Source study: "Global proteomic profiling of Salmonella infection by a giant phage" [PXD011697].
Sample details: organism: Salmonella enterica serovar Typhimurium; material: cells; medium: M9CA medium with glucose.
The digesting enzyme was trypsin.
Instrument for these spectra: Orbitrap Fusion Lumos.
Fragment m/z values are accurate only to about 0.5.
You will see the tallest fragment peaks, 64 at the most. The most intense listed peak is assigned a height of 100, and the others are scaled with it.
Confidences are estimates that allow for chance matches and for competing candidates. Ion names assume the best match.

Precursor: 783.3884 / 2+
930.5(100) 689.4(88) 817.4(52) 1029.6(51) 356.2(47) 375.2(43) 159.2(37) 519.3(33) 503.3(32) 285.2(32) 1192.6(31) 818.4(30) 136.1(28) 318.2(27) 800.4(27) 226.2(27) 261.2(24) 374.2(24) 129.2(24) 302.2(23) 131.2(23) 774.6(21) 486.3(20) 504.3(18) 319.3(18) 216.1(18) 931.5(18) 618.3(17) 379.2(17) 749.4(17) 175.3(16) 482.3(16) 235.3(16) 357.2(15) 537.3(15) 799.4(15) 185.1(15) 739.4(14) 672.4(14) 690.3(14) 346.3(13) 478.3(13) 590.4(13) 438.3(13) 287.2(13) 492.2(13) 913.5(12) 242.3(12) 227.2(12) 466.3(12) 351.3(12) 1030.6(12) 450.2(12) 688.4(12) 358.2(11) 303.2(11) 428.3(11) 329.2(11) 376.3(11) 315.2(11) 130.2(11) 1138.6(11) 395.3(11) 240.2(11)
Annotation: y_8 = 930.5, y_6 = 689.4, y_7 = 817.4, y_9 = 1029.6, b_5-H2O = 356.2, y_4 = 375.2, b_6-H2O = 519.3, y_5 = 503.3, b_4-H2O = 285.2, y_10 = 1192.6, y_7 iso1 = 818.4, immonium Y = 136.1, y_7-NH3 = 800.4, y_3 = 261.2, b_5 = 374.2, y_1-H2O = 129.2, a_2 = 131.2, parent-H2O^2 = 774.6, y_5-NH3 = 486.3, y_8 iso1 = 931.5, b_7-H2O = 618.3, b_8 = 749.4, b_6 = 537.3, y_6-NH3 = 672.4, y_6 iso1 = 690.3, a_5 = 346.3, y_8-NH3 = 913.5, y_9 iso1 = 1030.6, b_4 = 303.2, y_4 iso1 = 376.3
Best hit: SASGAYVLQWQNGGK
Probability: 0.99
PTMs: none
Chemical formula: C69H104N20O22
Monoisotopic mass: 1564.7634 Da
Bond coverage: 9 of 14
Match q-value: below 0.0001
Neutral mass: 1564.762 Da
Order not shown by the fragments: S1-G4, G13-K15